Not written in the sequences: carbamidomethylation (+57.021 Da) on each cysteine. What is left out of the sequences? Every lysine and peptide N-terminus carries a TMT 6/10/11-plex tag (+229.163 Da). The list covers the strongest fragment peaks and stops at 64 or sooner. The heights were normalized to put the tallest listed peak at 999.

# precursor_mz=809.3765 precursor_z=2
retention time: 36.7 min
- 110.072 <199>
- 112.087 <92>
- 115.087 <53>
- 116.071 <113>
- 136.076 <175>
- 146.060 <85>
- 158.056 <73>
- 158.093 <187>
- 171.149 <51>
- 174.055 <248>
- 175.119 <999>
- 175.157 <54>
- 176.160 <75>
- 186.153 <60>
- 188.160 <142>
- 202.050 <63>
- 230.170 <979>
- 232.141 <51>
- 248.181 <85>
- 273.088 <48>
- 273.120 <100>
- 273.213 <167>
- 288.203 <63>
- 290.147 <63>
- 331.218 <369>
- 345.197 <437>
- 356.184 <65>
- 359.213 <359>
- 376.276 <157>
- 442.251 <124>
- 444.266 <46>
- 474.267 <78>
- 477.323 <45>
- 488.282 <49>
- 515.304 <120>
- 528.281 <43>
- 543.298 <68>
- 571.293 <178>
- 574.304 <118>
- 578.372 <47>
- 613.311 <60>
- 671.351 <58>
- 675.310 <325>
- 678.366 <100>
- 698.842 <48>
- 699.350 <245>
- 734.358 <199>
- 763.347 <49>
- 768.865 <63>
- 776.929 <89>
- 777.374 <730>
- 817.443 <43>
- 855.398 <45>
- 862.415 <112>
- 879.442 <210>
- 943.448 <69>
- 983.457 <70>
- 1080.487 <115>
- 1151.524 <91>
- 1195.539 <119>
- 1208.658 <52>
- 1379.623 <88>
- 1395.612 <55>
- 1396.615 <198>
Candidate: EM[Oxidation]EQYW[Dioxidation]AIDR - 90%
Modifications: oxidation on M2 and dioxidation on W6
Monoisotopic mass: 1616.7344 Da
Error: +2.5 ppm
Matched intensity: 57%
Cleavages seen: 6 of 9
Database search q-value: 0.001
From protein: Complement component C8 beta chain (C8b, Q8BH35)
Residues: 164-173
Taxon: Mus musculus
Ions assigned: 112.087 immonium R-NH3 | 136.076 immonium Y | 158.093 y(1)-NH3 | 175.119 y(1) | 230.170 tag ion | 273.120 y(2)-NH3 | 290.147 y(2) | 331.218 a(1) | 359.213 b(1) | 442.251 b(2)-CH4SO | 474.267 y(4) | 571.293 b(3)-CH4SO | 675.310 y(5)-NH3 | 699.350 b(4)-CH4SO | 763.347 b(4) | 777.374 prec-CH4SO++ | 855.398 y(6) | 862.415 b(5)-CH4SO | 983.457 y(7) | 1080.487 b(6)-CH4SO | 1151.524 b(7)-CH4SO | 1195.539 y(9)-CH4SO

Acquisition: This one is from Mus musculus. Conditions of this sample: strain: C57BL/6 background; material: tibialis anterior muscle; health: mixed: healthy and Duchenne muscular dystrophy models; time: 80 weeks of age; multiplexed genotypes: wild type, mdx, mdx52 (3 mice each); fraction: IEF fraction 23. Digested with trypsin. How were the spectra acquired? On Q Exactive, using HCD.